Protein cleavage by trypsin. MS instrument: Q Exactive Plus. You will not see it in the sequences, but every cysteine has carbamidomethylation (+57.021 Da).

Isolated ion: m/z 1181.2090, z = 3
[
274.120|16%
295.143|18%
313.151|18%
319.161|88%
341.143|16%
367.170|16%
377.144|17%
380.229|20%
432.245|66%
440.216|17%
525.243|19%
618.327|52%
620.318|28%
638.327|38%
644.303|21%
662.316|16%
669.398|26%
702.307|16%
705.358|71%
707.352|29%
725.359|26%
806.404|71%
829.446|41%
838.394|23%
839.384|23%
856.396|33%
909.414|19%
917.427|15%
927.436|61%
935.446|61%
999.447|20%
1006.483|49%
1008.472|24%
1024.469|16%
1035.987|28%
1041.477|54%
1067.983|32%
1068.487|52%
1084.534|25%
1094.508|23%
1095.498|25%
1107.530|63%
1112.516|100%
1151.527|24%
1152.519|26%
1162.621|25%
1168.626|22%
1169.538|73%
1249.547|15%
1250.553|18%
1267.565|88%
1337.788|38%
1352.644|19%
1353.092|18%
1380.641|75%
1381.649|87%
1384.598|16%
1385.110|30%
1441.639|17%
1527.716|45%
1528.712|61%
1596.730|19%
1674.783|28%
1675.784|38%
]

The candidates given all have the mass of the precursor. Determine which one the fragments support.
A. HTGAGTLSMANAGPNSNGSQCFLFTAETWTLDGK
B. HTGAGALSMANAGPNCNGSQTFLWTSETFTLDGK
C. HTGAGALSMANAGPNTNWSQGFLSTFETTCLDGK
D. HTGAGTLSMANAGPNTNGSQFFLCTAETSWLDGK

D

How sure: 0.99
Interpreted peaks: [(274.120, "LC internal"), (295.143, "FF internal"), (313.151, "PNT internal"), (319.161, "y3+"), (367.170, "b4+"), (432.245, "y4+"), (525.243, "b6+"), (618.327, "y5+"), (620.318, "b7-H2O+"), (638.327, "b7+"), (705.358, "y6+"), (707.352, "b8-H2O+"), (725.359, "b8+"), (806.404, "y7+"), (838.394, "b9-H2O+"), (856.396, "b9+"), (927.436, "b10+"), (935.446, "y8+"), (999.447, "b21-NH3++"), (1006.483, "y9+"), (1041.477, "b11+"), (1094.508, "b12-H2O+"), (1095.498, "b12-NH3+"), (1107.530, "y10+"), (1112.516, "b12+"), (1151.527, "b13-H2O+"), (1152.519, "b13-NH3+"), (1169.538, "b13+"), (1267.565, "y11+"), (1352.644, "a15+"), (1380.641, "b15+"), (1381.649, "b15+ iso1"), (1527.716, "y13+"), (1528.712, "y13+ iso1"), (1674.783, "y14+"), (1675.784, "y14+ iso1")]